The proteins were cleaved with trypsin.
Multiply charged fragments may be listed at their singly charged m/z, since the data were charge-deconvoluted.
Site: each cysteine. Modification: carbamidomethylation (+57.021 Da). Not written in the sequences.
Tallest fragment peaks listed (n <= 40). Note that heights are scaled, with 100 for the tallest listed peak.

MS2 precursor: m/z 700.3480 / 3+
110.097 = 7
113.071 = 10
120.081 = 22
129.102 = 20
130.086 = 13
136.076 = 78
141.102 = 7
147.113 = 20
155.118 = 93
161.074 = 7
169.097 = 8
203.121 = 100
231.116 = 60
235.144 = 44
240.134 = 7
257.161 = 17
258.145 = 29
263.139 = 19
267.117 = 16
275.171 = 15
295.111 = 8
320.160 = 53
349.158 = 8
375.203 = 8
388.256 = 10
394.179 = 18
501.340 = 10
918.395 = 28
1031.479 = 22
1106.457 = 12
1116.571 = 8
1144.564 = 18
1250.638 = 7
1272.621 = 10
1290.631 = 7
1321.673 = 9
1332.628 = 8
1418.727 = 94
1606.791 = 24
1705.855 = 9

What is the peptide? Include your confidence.
VMYVGMPASEDRFDILQK
Conf.: 0.99

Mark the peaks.
mz,ion
120.081,immonium F
129.102,y1-H2O
130.086,y1-NH3
136.076,immonium Y
141.102,PA-CO internal
147.113,y1
169.097,PA internal
203.121,a2
231.116,b2
235.144,YV-CO internal
257.161,y2-H2O
258.145,y2-NH3
263.139,YV internal
267.117,MY-CO internal
275.171,y2
295.111,MY internal
320.160,YVG internal
388.256,y3
394.179,b3
501.340,y4
1250.638,y10
1321.673,y11
1418.727,y12
1606.791,y14
1705.855,y15